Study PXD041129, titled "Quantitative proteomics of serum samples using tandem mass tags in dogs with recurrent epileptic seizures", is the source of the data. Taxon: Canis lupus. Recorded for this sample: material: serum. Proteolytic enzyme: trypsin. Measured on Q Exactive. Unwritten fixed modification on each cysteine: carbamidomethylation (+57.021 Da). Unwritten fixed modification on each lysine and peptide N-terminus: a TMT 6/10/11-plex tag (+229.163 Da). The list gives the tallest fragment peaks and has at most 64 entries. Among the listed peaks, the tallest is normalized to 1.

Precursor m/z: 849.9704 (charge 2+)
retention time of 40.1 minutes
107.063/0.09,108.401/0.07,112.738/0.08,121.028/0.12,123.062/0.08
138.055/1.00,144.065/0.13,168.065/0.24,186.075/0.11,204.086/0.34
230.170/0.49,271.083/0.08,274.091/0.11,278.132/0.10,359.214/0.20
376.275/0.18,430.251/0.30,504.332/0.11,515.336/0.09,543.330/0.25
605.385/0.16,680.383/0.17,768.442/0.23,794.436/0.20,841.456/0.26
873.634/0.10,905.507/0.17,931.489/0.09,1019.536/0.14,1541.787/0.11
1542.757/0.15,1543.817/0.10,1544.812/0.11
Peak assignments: 230.170 [intact tag], 359.214 [b1], 376.275 [y1], 430.251 [b2], 504.332 [y2], 515.336 [a3], 543.330 [b3], 605.385 [y3], 680.383 [b4], 768.442 [y4], 794.436 [b5], 841.456 [prec-NH3 2+], 905.507 [y5], 931.489 [b6], 1019.536 [y6]
Possible peptides:
1. EALHNHYTQK (near certain)
Modified residues: only the fixed ones
Monoisotopic mass: 1697.9255 Da
Intensity explained: 50%
Cleavages seen: 9 of 9
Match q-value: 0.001
Measured neutral mass: 1697.926 Da
Specificity: one end was not made by the enzyme